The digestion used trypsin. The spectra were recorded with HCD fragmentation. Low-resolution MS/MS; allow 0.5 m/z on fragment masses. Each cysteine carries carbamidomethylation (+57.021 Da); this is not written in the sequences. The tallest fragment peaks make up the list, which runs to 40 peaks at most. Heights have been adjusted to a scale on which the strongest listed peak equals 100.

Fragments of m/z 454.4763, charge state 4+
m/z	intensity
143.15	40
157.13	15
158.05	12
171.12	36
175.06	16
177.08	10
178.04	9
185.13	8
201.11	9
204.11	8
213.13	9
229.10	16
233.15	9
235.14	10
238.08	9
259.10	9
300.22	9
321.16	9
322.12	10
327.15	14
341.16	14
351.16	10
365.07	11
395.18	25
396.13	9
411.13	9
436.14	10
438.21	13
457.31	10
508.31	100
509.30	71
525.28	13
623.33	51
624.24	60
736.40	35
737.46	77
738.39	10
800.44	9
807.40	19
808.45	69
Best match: unknown
Observed mass: 1813.876 Da